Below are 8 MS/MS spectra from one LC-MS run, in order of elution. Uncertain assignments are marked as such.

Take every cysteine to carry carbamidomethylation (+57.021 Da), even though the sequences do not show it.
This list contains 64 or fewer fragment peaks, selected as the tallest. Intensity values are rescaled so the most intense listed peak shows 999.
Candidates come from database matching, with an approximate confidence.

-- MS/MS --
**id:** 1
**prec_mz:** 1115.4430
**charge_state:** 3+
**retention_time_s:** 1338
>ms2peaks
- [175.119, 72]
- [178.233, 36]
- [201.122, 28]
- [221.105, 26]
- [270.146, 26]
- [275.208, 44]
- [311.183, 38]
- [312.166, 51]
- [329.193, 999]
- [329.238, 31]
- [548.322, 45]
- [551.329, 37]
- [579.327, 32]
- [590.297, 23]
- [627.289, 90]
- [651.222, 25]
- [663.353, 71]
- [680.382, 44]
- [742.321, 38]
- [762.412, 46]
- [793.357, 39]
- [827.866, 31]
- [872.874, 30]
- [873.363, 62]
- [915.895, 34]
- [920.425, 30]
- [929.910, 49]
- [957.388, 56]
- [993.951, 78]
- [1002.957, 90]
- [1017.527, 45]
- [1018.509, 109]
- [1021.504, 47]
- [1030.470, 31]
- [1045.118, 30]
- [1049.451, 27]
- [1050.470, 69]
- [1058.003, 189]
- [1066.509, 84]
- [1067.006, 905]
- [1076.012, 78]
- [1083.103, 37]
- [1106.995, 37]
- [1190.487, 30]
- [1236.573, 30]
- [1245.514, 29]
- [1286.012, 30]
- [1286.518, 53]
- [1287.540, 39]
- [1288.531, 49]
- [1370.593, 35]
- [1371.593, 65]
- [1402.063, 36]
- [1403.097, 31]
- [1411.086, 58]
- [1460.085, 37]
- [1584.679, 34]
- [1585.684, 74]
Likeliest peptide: LSLQHT[Phospho]QQNADGQEDGESERNSDGS[Phospho]GDPGR
Probability: 20%
Competing matches: LSLQHTQQNADGQEDGESERNS[Phospho]DGS[Phospho]GDPGR (20%); LSLQHTQQNADGQEDGES[Phospho]ERNSDGS[Phospho]GDPGR (15%); another sequence or form (45%)
Too few site-determining ions to place the modification firmly.
Fragment assignments (top candidate): y1 175.12 | b2 201.12 | y3-H2O 311.18 | y3-NH3 312.17 | y3 329.19 | a5 551.33 | b5 579.33 | y7-H3PO4 627.29 | y6-NH3 651.22 | b6-H2O 742.32 | b15++ 873.36 | b17-H2O++ 957.39 | b26-H3PO4++ 1402.06

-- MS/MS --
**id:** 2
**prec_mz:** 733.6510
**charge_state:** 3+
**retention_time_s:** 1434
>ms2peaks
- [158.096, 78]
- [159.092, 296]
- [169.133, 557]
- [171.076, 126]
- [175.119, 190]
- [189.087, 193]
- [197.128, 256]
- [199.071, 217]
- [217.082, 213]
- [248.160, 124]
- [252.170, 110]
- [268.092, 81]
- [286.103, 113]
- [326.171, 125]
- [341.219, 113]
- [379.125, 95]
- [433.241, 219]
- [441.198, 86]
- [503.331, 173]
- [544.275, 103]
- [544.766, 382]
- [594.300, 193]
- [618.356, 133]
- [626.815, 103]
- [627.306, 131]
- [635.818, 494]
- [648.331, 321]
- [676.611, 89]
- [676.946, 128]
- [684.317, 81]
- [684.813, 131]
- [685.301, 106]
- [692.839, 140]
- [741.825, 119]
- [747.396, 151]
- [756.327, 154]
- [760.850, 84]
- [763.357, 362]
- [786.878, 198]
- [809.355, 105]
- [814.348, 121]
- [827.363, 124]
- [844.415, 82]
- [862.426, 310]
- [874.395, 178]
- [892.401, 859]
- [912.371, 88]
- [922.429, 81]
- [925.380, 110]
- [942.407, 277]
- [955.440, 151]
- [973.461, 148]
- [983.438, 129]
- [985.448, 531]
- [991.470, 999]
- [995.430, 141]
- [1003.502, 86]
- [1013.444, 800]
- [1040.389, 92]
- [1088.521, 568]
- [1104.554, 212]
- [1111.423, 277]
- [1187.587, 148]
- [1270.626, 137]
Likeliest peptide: WAS[Phospho]SREDAGAPVEDSQGQTK
Probability: 50%
Competing matches: WASS[Phospho]REDAGAPVEDSQGQTK (50%)
Too few site-determining ions to place the modification firmly.
Fragment assignments (top candidate): W immonium 159.09 | PV-CO internal 169.13 | PV internal 197.13 | y2 248.16 | PVE internal 326.17 | y4 433.24 | PVED internal 441.20 | y5-NH3 544.28 | y10++ 544.77 | y6 648.33 | y7 763.36 | b7-H3PO4 814.35 | y8-H2O 874.40 | y8 892.40 | b17++ 912.37 | y18-H3PO4++ 922.43 | b9-H3PO4 942.41 | y9-H2O 973.46 | y9 991.47 | b10-H3PO4 1013.44 | b9 1040.39 | y10 1088.52 | b10 1111.42

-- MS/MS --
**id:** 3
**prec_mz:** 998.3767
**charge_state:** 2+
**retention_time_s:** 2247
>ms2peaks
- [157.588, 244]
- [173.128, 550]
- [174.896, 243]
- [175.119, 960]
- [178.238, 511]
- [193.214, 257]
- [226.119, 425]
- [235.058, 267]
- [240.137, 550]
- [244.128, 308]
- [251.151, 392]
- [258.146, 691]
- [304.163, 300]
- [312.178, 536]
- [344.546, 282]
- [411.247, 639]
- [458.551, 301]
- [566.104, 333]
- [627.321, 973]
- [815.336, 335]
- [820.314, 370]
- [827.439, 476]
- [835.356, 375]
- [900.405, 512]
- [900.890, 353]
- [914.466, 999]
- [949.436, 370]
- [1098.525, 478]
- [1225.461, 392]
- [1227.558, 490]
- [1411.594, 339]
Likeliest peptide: IGSMS[Phospho]DES[Phospho]DSSLSEVHR
Probability: 55%
Competing matches: IGS[Phospho]MSDES[Phospho]DSSLSEVHR (35%)
Too few site-determining ions to place the modification firmly.
Fragment assignments (top candidate): y1 175.12 | b3-H2O 240.14 | b3 258.15 | y2 312.18 | y3 411.25 | y5 627.32 | y7 827.44 | y8 914.47 | y10-H3PO4 1098.53 | y11-H3PO4 1227.56

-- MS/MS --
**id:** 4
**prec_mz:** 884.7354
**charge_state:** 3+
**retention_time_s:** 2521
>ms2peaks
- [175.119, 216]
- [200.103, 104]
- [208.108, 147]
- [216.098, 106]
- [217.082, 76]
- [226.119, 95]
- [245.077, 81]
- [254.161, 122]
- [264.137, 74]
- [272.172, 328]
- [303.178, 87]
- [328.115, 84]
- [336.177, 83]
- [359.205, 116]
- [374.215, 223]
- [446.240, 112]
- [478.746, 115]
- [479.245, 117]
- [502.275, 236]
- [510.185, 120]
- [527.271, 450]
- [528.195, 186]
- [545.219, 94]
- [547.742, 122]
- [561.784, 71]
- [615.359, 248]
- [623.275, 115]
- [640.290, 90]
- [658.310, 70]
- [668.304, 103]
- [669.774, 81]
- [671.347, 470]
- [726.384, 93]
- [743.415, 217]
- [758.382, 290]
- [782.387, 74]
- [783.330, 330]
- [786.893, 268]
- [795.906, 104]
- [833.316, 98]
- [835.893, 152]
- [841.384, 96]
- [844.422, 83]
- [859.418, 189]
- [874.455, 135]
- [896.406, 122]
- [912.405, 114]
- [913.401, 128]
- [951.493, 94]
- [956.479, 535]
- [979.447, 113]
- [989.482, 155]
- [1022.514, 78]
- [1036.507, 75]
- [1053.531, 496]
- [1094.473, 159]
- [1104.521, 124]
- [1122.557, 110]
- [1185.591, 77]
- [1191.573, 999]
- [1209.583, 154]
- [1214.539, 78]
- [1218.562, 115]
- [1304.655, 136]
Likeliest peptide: QAEDTISNASSQLSS[Phospho]PPTSPQSSPR
Probability: 90%
Calculated mass: 2651.1712 Da
Share of listed intensity explained: 49%
Order not fixed by the main ion series: Q1-A2, E3-T5, S7-S15, P20-Q21
Fragment assignments: y1 175.12 | b2 200.10 | SQ internal 216.10 | DT internal 217.08 | PQ internal 226.12 | ED internal 245.08 | y2-H2O 254.16 | y2 272.17 | y6++ 336.18 | y3 359.21 | y4 446.24 | y9++ 478.75 | y9++ 13C 479.25 | y10++ 527.27 | b5-NH3 528.20 | b5 545.22 | y11-H3PO4++ 561.78 | b6-H2O 640.29 | b6 658.31 | y6 671.35 | y7 758.38 | y8 859.42 | b9-H2O 912.41 | b9-NH3 913.40 | y9 956.48 | y10-NH3 1036.51 | y10 1053.53 | y11-H3PO4 1122.56 | y12-H3PO4 1209.58 | b12-H2O 1214.54

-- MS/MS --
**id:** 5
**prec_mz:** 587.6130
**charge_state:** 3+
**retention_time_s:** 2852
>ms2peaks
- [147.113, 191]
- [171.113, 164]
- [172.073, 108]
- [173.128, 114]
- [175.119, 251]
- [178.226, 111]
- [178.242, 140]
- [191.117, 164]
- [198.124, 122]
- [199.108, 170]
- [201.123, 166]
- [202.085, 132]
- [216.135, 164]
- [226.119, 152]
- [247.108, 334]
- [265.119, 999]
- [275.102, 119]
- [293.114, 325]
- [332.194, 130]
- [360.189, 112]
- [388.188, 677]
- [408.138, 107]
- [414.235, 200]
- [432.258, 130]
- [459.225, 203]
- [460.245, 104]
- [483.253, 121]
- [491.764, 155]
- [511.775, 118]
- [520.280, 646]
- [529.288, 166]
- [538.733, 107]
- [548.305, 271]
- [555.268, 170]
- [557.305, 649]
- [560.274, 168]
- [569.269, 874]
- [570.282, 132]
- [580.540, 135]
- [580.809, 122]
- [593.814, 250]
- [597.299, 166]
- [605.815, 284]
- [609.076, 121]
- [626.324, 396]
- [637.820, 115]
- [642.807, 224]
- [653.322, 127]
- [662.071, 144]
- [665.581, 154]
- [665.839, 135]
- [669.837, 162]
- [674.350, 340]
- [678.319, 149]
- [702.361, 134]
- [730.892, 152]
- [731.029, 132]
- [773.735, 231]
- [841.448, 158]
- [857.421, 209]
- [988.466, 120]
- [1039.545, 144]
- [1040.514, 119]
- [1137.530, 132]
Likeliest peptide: EYLAFPTSKS[Phospho]PGAGQK
Probability: 95%
Calculated mass: 1759.8182 Da
Share of listed intensity explained: 54%
Order not fixed by the main ion series: E1-Y2, P6-S10, G12-A13, G14-Q15
Fragment assignments: y1 147.11 | PT-CO internal 171.11 | SK-H2O internal 198.12 | PT internal 199.11 | SK internal 216.14 | PGA internal 226.12 | a2 265.12 | b2-H2O 275.10 | b2 293.11 | y3 332.19 | b3-H2O 388.19 | PTSK internal 414.24 | b4-H2O 459.23 | y5 460.25 | y11-H3PO4++ 520.28 | y6 557.31 | y11++ 569.27 | y12-H3PO4++ 593.81 | y7-H3PO4 626.32 | y12++ 642.81 | y13++ 678.32 | y9-H3PO4 841.45 | y11-H3PO4 1039.55 | y11 1137.53

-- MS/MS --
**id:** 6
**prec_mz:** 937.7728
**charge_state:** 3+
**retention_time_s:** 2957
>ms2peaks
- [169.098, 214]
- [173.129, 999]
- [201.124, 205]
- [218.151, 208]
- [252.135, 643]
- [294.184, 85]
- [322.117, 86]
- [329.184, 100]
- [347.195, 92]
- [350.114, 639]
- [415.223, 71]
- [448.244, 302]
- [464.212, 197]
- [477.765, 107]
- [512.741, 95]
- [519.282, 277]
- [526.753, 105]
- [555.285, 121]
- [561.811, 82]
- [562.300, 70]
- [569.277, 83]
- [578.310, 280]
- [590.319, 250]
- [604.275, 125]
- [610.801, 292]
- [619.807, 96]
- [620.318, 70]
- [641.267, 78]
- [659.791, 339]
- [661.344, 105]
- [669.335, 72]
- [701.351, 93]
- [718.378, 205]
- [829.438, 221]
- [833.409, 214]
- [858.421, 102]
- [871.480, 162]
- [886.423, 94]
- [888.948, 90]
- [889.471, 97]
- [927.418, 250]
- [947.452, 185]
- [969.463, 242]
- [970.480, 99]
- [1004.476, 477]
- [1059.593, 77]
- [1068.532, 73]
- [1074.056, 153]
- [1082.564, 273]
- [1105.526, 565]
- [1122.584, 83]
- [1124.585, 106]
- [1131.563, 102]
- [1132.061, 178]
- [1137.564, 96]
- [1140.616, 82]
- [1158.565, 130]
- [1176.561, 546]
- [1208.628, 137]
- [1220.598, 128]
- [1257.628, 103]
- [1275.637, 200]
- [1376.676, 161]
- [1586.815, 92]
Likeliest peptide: TVPAT[Phospho]PPRTGS[Phospho]PLTVATGNDQAATEAK
Probability: 90%
Competing matches: TVPAT[Phospho]PPRT[Phospho]GSPLTVATGNDQAATEAK (5%)
Too few site-determining ions to place the modification firmly.
Calculated mass: 2810.2889 Da
Share of listed intensity explained: 55%
Order not fixed by the main ion series: T1-V2, P3-T5, P6-S11, P12-L13, A26-K27
Fragment assignments (top candidate): PA internal 169.10 | a2 173.13 | b2 201.12 | y2 218.15 | y3-H2O 329.18 | y3 347.20 | PAT[Phospho] internal 350.11 | y4 448.24 | y5 519.28 | y6 590.32 | b13-H3PO4++ 669.34 | y7-NH3 701.35 | y7 718.38 | y8 833.41 | y9 947.45 | y10 1004.48 | y22-H3PO4++ 1082.56 | y11 1105.53 | y22++ 1131.56 | y22++ 13C 1132.06 | y12 1176.56 | y13-H2O 1257.63 | y13 1275.64 | y14 1376.68 | y16 1586.82

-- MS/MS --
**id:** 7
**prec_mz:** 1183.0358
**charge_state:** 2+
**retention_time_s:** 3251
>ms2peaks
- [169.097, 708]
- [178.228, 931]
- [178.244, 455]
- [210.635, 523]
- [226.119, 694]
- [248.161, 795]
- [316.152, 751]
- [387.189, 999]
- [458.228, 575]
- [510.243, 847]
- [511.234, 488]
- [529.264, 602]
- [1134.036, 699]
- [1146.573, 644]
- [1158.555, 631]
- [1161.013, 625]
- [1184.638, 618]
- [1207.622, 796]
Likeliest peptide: SDIAAAQQSGMSLSNS[Phospho]KVMMTK
Probability: 45%
Competing matches: SDIAAAQQSGMSLS[Phospho]NSKVMMTK (35%); SDIAAAQQSGMS[Phospho]LSNSKVMMTK (10%)
Too few site-determining ions to place the modification firmly.
Fragment assignments (top candidate): y2 248.16 | b3 316.15 | b4 387.19 | b5 458.23 | y4 510.24 | b6 529.26 | y11-H3PO4 1207.62

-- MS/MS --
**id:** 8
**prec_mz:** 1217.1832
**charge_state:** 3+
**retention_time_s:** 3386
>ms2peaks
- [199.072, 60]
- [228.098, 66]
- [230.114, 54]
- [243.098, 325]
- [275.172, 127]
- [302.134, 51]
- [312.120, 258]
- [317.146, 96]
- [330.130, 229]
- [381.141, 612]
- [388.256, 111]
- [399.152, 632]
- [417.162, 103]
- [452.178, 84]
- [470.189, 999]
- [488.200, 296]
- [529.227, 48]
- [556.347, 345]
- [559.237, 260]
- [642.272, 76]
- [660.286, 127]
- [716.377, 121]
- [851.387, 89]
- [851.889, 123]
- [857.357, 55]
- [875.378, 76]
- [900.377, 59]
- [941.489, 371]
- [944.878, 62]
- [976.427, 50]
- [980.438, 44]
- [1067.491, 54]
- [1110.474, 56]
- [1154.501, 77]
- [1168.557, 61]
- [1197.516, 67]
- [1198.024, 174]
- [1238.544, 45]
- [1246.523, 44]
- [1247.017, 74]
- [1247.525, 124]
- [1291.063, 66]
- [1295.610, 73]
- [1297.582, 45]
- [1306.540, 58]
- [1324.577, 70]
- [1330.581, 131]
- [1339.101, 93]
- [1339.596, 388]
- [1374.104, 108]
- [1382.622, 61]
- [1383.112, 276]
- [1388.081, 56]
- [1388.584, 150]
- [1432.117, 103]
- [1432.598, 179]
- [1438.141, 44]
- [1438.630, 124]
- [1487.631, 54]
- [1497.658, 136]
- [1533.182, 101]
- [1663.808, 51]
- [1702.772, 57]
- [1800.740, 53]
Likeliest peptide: AESSAATQS[Phospho]PSVSSSSSGAEPSALGGGGGS[Phospho]PGACPALGAK
Probability: 30%
Competing matches: AESS[Phospho]AATQSPSVSSSSSGAEPSALGGGGGS[Phospho]PGACPALGAK (10%); AESSAAT[Phospho]QSPSVSSSSSGAEPSALGGGGGS[Phospho]PGACPALGAK (10%); AES[Phospho]SAATQSPSVSSSSSGAEPSALGGGGGS[Phospho]PGACPALGAK (5%); another sequence or form (45%)
Too few site-determining ions to place the modification firmly.
Fragment assignments (top candidate): y3 275.17 | y4 388.26 | y6 556.35 | y7 716.38 | y10 941.49 | y16-H3PO4 1295.61

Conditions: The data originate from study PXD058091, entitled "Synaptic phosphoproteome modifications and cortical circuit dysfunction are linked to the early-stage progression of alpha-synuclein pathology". The specimen is from Mus musculus. Recorded for this sample: strain: C57; material: sensorimotor cortex homogenate; treatment: monomeric alpha-synuclein (control); time: 3 months post-injection; extract: phosphopeptide enrichment (PolyMAC). Proteolysis: trypsin. The peptide ions were fragmented by HCD; the mass spectrometer was Orbitrap Fusion Lumos.